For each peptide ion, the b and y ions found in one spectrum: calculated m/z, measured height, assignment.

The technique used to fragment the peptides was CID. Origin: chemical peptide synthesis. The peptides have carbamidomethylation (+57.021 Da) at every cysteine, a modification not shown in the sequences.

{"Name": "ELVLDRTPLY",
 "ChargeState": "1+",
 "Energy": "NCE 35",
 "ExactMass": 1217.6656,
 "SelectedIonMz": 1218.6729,
 "peakList": [[342.202,0.01,"b3+"],[392.218,0.03,"y3+"],[455.286,0.01,"b4+"],[493.266,0.03,"y4+"],[570.313,0.02,"b5+"],[649.367,1.00,"y5+"],[726.414,0.37,"b6+"],[764.394,0.05,"y6+"],[827.462,0.19,"b7+"],[877.478,0.04,"y7+"],[924.515,0.02,"b8+"],[976.546,0.05,"y8+"],[1037.599,0.34,"b9+"],[1089.630,0.62,"y9+"]]}

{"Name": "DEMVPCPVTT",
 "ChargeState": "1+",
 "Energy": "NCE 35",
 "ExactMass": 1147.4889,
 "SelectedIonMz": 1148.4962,
 "peakList": [[320.182,0.01,"y3+"],[376.117,0.01,"b3+"],[417.234,0.09,"y4+"],[475.186,0.01,"b4+"],[572.238,0.01,"b5+"],[577.265,0.01,"y5+"],[674.318,1.00,"y6+"],[732.269,0.05,"b6+"],[773.386,0.05,"y7+"],[829.322,0.02,"b7+"],[904.427,0.04,"y8+"],[928.390,0.29,"b8+"],[1029.438,0.25,"b9+"],[1033.469,0.01,"y9+"]]}

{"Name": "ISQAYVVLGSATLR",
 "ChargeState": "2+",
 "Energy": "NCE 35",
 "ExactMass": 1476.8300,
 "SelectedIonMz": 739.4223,
 "peakList": [[288.203,0.03,"y2+"],[329.182,0.01,"b3+"],[359.216,0.01,"y7++"],[389.251,0.09,"y3+"],[400.219,0.03,"b4+"],[458.285,0.01,"y9++"],[460.288,0.14,"y4+"],[539.816,0.01,"y10++"],[547.320,0.29,"y5+"],[563.282,0.07,"b5+"],[575.335,0.01,"y11++"],[604.341,1.00,"y6+"],[639.364,0.06,"y12++"],[662.351,0.13,"b6+"],[682.880,0.03,"y13++"],[717.425,0.32,"y7+"],[761.419,0.17,"b7+"],[816.494,0.37,"y8+"],[874.503,0.43,"b8+"],[915.562,0.28,"y9+"],[931.525,0.18,"b9+"],[1018.557,0.07,"b10+"],[1078.625,0.14,"y10+"],[1089.594,0.02,"b11+"],[1149.663,0.06,"y11+"],[1190.642,0.02,"b12+"],[1277.721,0.01,"y12+"],[1303.726,0.01,"b13+"],[1364.753,0.01,"y13+"]]}

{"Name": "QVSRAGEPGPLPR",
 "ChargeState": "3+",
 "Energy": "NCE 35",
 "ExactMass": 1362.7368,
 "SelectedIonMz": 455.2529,
 "peakList": [[175.119,0.01,"y1+"],[193.132,0.01,"y3++"],[228.134,0.01,"b2+"],[236.137,0.01,"b4++"],[241.658,0.07,"y4++"],[270.169,0.01,"y5++"],[271.656,0.01,"b5++"],[272.172,0.02,"y2+"],[300.167,0.01,"b6++"],[315.166,0.01,"b3+"],[318.695,1.00,"y6++"],[364.688,0.04,"b7++"],[383.216,0.01,"y7++"],[385.256,0.01,"y3+"],[411.727,0.01,"y8++"],[413.214,0.01,"b8++"],[441.725,0.02,"b9++"],[471.267,0.01,"b4+"],[482.309,0.12,"y4+"],[490.251,0.01,"b10++"],[525.296,0.05,"y10++"],[539.330,0.05,"y5+"],[542.305,0.01,"b5+"],[546.793,0.01,"b11++"],[568.812,0.16,"y11++"],[595.320,0.01,"b12++"],[599.326,0.02,"b6+"],[618.346,0.02,"y12++"],[636.383,0.19,"y6+"],[728.369,0.08,"b7+"],[765.425,0.01,"y7+"],[822.447,0.01,"y8+"],[825.421,0.01,"b8+"],[882.443,0.01,"b9+"],[893.484,0.01,"y9+"]]}

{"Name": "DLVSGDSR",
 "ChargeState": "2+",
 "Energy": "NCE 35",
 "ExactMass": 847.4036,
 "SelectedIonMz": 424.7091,
 "peakList": [[175.119,0.03,"y1+"],[229.118,0.32,"b2+"],[261.119,0.01,"y5++"],[262.151,0.21,"y2+"],[310.654,0.11,"y6++"],[328.187,0.35,"b3+"],[367.196,0.01,"y7++"],[377.178,0.03,"y3+"],[415.219,0.64,"b4+"],[434.199,0.28,"y4+"],[472.240,0.02,"b5+"],[521.231,1.00,"y5+"],[587.267,0.06,"b6+"],[620.300,0.68,"y6+"],[674.299,0.01,"b7+"],[733.384,0.01,"y7+"]]}

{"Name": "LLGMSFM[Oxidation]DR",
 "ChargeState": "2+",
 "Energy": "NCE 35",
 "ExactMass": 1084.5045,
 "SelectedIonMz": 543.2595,
 "peakList": [[175.119,0.01,"y1+"],[227.175,0.16,"b2+"],[284.197,0.10,"b3+"],[290.146,0.01,"y2+"],[292.628,0.01,"y4++"],[336.145,0.01,"y5++"],[401.665,0.01,"y6++"],[415.237,0.06,"b4+"],[430.175,0.06,"y7++"],[437.181,0.04,"y3+"],[486.717,0.11,"y8++"],[502.269,0.04,"b5+"],[584.250,0.12,"y4+"],[649.338,0.01,"b6+"],[671.282,0.41,"y5+"],[796.373,0.01,"b7+"],[802.322,0.07,"y6+"],[859.344,1.00,"y7+"],[911.400,0.02,"b8+"],[972.428,0.03,"y8+"]]}

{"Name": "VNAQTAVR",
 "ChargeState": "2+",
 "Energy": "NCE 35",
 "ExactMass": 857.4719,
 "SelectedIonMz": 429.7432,
 "peakList": [[175.119,0.60,"y1+"],[214.119,0.50,"b2+"],[274.187,0.32,"y2+"],[285.156,0.28,"b3+"],[287.669,0.09,"y5++"],[323.188,0.16,"y6++"],[345.224,0.29,"y3+"],[380.209,0.18,"y7++"],[413.214,0.70,"b4+"],[446.272,0.48,"y4+"],[514.262,0.09,"b5+"],[574.331,0.36,"y5+"],[585.299,0.12,"b6+"],[645.368,1.00,"y6+"],[684.367,0.12,"b7+"],[759.411,0.11,"y7+"]]}

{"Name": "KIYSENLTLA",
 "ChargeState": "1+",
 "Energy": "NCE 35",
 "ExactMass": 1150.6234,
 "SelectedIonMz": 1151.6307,
 "peakList": [[405.250,0.01,"b3+"],[417.271,0.01,"y4+"],[492.282,0.03,"b4+"],[621.324,0.08,"b5+"],[660.356,0.01,"y6+"],[735.367,0.05,"b6+"],[848.451,0.29,"b7+"],[910.452,0.02,"y8+"],[949.499,0.35,"b8+"],[1023.536,0.01,"y9+"],[1062.583,1.00,"b9+"]]}

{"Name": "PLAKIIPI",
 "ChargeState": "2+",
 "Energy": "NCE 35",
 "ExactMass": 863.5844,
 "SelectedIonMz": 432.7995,
 "peakList": [[132.102,0.01,"y1+"],[211.144,0.11,"b2+"],[229.155,0.89,"y2+"],[262.184,0.01,"b5++"],[282.181,0.03,"b3+"],[292.213,0.01,"y5++"],[318.726,0.01,"b6++"],[342.239,0.03,"y3+"],[367.252,0.23,"b7++"],[384.273,0.01,"y7++"],[410.276,0.52,"b4+"],[455.323,0.01,"y4+"],[523.360,0.07,"b5+"],[583.418,0.03,"y5+"],[636.444,1.00,"b6+"],[654.455,0.39,"y6+"],[733.497,0.01,"b7+"],[767.539,0.06,"y7+"]]}